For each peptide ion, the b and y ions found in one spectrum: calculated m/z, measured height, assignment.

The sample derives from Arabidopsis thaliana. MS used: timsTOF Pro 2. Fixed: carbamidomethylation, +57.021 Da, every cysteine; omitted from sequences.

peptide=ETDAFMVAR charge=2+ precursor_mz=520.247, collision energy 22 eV
(417.1616 845) <b4>
(476.2650 349) <y4>
(564.2300 969) <b5>
(623.3334 1000) <y5>
(694.3705 636) <y6>
(809.3975 186) <y7>

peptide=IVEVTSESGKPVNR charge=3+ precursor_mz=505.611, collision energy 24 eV
(485.2831 880) <y4>
(537.7805 576) <y10^2>
(587.3148 1000) <y11^2>
(651.8361 364) <y12^2>
(670.3995 783) <y6>
(701.3702 582) <y13^2>
(757.4315 375) <y7>
(973.5061 609) <y9>
(1173.6222 315) <y11>

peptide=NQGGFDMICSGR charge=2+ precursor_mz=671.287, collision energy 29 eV
(319.1725 920) <y3>
(357.1517 576) <b4>
(479.2031 232) <y4>
(592.2872 824) <y5>
(619.2471 504) <b6>
(723.3276 752) <y6>
(750.2875 1000) <b7>
(838.3546 312) <y7>
(1099.4659 632) <y10>

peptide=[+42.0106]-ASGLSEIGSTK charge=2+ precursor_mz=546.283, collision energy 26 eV
(258.1085 373) <b3>
(371.1925 325) <b4>
(392.2140 444) <y4>
(505.2980 853) <y5>
(587.2672 333) <b6>
(634.3406 607) <y6>
(721.3727 1000) <y7>
(834.4567 290) <y8>
(891.4782 313) <y9>
(978.5102 222) <y10>

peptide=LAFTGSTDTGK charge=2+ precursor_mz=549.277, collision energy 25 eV
(665.3101 1000) <y7>
(678.3457 627) <b7>
(766.3577 915) <y8>
(913.4261 729) <y9>
(984.4633 390) <y10>

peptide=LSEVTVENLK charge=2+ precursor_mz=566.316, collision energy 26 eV
(201.1234 105) <b2>
(260.1969 108) <y2>
(330.1660 108) <b3>
(374.2398 266) <y3>
(429.2344 139) <b4>
(503.2824 350) <y4>
(530.2820 155) <b5>
(602.3508 395) <y5>
(703.3985 1000) <y6>
(802.4669 482) <y7>
(872.4360 105) <b8>
(931.5095 381) <y8>
(1018.5415 333) <y9>